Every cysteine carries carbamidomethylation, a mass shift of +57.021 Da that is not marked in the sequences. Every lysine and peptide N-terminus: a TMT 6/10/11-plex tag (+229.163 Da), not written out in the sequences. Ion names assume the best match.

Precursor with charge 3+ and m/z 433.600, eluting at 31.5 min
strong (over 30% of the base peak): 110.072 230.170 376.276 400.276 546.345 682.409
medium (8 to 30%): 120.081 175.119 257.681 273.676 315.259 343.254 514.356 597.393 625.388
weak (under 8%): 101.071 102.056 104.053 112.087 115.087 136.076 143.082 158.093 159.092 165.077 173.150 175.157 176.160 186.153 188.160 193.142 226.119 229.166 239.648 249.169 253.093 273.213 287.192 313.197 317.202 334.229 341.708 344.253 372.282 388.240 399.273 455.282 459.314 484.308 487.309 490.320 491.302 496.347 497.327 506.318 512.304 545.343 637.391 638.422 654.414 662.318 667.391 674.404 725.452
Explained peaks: immonium Q 101.071; int PQ 226.119; intact tag 230.170; y3^2 273.676; a1 315.259; b1 343.254; a2 372.282; y1 376.276; b2 400.276; b3 497.327; y3 546.345; a4 597.393; b4 625.388; a5 654.414; y5 674.404; b5 682.409
Peptide: LGPQGAP(+15.99)GK (confidence 0.35); else IGPQGAP(+15.99)GK (confidence 0.35)
Measured neutral mass: 1297.778 Da

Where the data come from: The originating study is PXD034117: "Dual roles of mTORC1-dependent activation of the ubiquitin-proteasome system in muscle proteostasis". This sample is of Mus musculus origin. Sample conditions: material: skeletal muscle. Proteolysis: trypsin. For these measurements the instrument was Q Exactive HF.